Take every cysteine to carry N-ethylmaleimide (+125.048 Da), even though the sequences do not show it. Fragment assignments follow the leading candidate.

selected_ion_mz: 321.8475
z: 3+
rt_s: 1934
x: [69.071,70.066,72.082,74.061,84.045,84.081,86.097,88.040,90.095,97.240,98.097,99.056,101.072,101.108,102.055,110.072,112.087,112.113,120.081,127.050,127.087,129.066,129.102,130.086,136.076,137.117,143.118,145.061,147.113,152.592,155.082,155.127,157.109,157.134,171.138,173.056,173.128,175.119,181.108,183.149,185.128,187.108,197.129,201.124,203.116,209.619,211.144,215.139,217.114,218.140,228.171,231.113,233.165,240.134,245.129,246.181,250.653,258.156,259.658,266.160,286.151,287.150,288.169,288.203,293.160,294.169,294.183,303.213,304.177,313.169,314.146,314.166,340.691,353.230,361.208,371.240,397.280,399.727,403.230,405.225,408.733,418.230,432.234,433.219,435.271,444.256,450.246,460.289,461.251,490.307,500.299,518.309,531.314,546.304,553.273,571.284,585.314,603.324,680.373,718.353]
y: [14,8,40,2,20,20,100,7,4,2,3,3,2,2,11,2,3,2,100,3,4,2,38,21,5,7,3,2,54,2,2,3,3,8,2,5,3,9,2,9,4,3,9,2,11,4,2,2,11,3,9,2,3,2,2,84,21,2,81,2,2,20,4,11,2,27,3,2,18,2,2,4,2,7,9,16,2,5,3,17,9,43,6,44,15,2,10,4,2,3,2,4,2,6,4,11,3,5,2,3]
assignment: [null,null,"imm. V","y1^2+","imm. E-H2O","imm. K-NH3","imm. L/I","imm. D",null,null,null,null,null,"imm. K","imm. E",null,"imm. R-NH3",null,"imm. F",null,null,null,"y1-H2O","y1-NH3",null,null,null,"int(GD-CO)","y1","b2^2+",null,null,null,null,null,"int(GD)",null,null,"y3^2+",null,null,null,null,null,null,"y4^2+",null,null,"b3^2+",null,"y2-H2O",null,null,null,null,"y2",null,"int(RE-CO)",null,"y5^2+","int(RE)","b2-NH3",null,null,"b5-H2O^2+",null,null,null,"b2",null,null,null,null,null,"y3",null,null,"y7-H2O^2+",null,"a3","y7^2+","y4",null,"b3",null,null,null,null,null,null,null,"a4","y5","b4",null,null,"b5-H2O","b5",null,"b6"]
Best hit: FREIGDVK (0.99)
Modified residues: none
Calculated monoisotopic mass: 962.5185 Da
Intensity explained: 65%
Bonds covered: 7 of 7
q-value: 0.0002
Protein match: FI21236p1 (rump, Q9VHC7)
Neutral mass: 962.521 Da

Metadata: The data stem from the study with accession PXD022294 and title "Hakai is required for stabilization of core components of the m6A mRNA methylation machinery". Species sampled: Drosophila melanogaster. Enzyme used for proteolysis: trypsin. Setup: Q Exactive Plus, HCD.